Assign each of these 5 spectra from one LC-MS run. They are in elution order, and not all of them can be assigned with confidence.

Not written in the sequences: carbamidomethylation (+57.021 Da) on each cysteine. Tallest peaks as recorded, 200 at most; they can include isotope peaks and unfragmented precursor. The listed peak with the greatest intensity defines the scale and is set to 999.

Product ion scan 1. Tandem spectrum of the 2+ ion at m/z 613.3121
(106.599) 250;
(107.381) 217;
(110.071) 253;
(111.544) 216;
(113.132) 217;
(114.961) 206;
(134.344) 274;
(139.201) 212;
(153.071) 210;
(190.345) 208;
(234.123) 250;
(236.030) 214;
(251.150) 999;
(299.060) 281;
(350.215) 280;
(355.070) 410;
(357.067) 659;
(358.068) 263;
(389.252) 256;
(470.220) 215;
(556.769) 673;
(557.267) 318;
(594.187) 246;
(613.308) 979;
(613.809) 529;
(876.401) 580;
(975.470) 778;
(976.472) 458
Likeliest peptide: LHVENEDK(+114.04)K, 60%; LHVENEDKK(+114.04), 35%
The peaks do not settle the modification site.
Matched peaks, taking the likeliest candidate: 389.252: y2, 876.401: y6, 975.470: y7, 556.769: y8 2+, 251.150: b2, 350.215: b3, 613.308: precursor 2+, 110.071: Imm-H, 557.267: y8 2+ M+1, 613.809: precursor 2+ M+1, 976.472: y7 M+1

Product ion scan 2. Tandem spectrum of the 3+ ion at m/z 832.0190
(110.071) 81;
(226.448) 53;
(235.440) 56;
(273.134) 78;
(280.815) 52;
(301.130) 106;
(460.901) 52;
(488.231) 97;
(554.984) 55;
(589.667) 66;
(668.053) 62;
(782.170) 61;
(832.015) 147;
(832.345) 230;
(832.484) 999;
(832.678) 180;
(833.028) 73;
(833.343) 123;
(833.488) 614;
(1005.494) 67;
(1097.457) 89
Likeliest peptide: HYCGKCCLTYCFNK(+114.04)PEDK, 30%; HYCGK(+114.04)CCLTYCFNKPEDK, 30%
The peaks do not settle the modification site.
Matched peaks, taking the likeliest candidate: 488.231: y4, 1097.457: y16 2+, 301.130: b2, 273.134: a2, 832.015: precursor 3+, 110.071: Imm-H, 832.345: precursor 3+ M+1, 832.678: precursor 3+ M+2

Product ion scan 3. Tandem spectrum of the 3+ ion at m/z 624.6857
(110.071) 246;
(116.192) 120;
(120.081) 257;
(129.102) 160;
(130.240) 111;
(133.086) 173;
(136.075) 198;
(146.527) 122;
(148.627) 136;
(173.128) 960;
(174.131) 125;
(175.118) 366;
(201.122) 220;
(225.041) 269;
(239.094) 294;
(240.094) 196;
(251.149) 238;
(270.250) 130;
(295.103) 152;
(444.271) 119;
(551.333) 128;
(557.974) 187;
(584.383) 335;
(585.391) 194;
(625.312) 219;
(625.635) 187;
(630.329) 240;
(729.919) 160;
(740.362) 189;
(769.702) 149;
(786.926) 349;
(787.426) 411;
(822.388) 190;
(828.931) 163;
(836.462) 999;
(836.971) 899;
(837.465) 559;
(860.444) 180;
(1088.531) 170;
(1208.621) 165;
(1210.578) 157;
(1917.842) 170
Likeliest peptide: TVVNK(+114.04)DVFRDPALKR, 90%
Matched peaks: 175.118: y1, 584.383: y5, 551.333: y9 2+, 729.919: y11 2+, 786.926: y12 2+, 836.462: y13 2+, 557.974: y13 3+, 201.122: b2, 173.128: a2, 120.081: Imm-F, 174.131: a2 M+1, 585.391: y5 M+1, 787.426: y12 2+ M+1, 836.971: y13 2+ M+1, 837.465: y13 2+ M+2

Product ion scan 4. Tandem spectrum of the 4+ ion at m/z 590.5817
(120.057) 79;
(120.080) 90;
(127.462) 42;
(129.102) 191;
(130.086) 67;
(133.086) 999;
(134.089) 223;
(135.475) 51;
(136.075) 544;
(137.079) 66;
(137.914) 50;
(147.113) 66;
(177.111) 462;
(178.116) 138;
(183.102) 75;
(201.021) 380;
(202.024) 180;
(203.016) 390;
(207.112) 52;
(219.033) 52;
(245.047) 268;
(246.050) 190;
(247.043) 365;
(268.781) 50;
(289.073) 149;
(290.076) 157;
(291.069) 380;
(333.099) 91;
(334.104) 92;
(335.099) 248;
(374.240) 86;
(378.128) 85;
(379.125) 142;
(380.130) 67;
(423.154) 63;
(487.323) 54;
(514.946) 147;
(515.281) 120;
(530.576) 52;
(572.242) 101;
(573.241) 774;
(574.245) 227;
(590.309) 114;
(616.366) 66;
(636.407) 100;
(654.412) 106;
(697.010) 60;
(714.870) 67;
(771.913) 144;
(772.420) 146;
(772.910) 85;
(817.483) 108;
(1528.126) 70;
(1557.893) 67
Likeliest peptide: KLTPITYPQGLAM(+15.99)AK(+114.04)EIGAVK, 90%
Matched peaks: 147.113: y1, 374.240: y4, 487.323: y5, 616.366: y6, 771.913: y14 2+, 514.946: y14 3+, 654.412: b6, 817.483: b7, 129.102: y1-H2O, 130.086: y1-NH3, 714.870: y13-NH3 2+, 636.407: b6-H2O, 136.075: Imm-Y, 137.079: Imm-Y M+1, 515.281: y14 3+ M+1, 772.420: y14 2+ M+1

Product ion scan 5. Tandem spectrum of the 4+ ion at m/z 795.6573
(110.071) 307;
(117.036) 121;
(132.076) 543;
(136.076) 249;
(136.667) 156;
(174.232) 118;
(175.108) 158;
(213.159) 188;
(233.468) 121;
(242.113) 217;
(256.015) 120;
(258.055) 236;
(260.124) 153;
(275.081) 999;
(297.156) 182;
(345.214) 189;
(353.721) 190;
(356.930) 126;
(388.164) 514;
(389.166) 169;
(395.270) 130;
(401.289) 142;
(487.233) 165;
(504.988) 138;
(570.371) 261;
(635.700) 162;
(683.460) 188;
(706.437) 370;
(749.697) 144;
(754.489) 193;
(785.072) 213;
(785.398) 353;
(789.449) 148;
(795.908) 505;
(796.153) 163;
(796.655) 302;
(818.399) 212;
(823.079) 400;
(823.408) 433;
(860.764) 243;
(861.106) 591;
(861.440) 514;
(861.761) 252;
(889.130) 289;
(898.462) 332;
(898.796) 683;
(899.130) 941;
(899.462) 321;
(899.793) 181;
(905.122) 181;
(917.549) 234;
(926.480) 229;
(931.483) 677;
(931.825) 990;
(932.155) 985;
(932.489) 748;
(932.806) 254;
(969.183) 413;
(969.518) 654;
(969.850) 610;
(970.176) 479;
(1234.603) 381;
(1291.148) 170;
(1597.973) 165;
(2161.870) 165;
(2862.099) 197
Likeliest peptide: NCIVLIDSTPYRQWYESHYALPLGRK, 90%
Matched peaks: 570.371: y5, 683.460: y6, 754.489: y7, 917.549: y8, 823.079: y20 3+, 860.764: y21 3+, 898.462: y22 3+, 931.483: y23 3+, 969.183: y24 3+, 275.081: b2, 388.164: b3, 487.233: b4, 258.055: b2-NH3, 110.071: Imm-H, 136.076: Imm-Y, 389.166: b3 M+1, 823.408: y20 3+ M+1, 861.106: y21 3+ M+1, 861.440: y21 3+ M+2, 898.796: y22 3+ M+1, 899.130: y22 3+ M+2, 899.462: y22 3+ M+3, 931.825: y23 3+ M+1, 932.155: y23 3+ M+2, 932.489: y23 3+ M+3, 969.518: y24 3+ M+1, 969.850: y24 3+ M+2, 970.176: y24 3+ M+3

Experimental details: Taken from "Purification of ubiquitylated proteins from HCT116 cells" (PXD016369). The biological material was derived from Homo sapiens. Recorded for this sample: strain: HCT116; material: cells; health: colon carcinoma; treatment: untreated; dose: 0 M; time: 0 min; extract: di-Gly peptide enrichment of TUBE-captured ubiquitylated proteins. The proteins underwent trypsin digestion. The mass spectrometer used for acquisition was Q Exactive.